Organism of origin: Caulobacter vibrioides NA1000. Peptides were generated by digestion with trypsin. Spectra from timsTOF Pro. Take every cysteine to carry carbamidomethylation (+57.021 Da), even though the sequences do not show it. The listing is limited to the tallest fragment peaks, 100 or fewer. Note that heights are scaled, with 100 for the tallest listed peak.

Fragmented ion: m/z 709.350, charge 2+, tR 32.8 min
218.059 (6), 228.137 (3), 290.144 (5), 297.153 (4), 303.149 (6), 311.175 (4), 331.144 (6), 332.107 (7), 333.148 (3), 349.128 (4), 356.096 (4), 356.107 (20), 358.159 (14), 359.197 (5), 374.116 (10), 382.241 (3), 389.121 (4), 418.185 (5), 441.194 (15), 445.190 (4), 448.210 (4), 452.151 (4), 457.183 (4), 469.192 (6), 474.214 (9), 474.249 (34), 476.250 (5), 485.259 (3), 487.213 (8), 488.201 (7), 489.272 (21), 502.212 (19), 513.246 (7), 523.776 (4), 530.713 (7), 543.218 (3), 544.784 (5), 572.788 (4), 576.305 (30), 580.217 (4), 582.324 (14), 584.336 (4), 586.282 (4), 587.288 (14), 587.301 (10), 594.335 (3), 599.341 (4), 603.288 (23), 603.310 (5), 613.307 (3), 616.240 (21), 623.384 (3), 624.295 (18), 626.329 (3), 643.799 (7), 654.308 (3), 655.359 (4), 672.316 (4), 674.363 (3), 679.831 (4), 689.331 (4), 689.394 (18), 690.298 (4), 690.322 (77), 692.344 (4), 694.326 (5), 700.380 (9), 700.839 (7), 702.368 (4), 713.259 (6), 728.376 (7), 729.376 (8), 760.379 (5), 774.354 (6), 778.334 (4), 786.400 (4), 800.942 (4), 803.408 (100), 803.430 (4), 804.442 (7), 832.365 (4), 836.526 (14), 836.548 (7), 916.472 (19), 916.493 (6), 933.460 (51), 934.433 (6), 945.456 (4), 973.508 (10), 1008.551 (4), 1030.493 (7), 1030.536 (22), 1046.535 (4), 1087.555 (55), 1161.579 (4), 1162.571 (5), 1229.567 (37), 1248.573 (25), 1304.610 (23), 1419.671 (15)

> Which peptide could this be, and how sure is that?
IGCGGGLLSEPMAR (99%)

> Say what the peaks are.
y7 = 803.408; y6 = 690.322; y11 = 1087.555; y12-H2O = 1229.567; y4 = 474.249; y5 = 603.288; y13 = 1304.610; y10 = 1030.536; b6 = 502.212; y12++ = 624.295; y9 = 973.508; a8 = 700.380; a6 = 474.214; y13-H2O++ = 643.799; parent-NH3++ = 700.839; b8 = 728.376; a3 = 303.149; y8 = 916.493; int GC = 218.059; b3 = 331.144; b5 = 445.190; y6-H2O = 672.316

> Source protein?
Ubiquinone biosynthesis O-methyltransferase (ubiG, B8H209), residues 75 to 88.

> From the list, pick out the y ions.
y4, y5, y6, y7, y8, y9, y10, y11, y12 and y13.

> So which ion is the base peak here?
m/z 803.408, ion y7, the last 7 residues (LSEPMAR), charge 1+.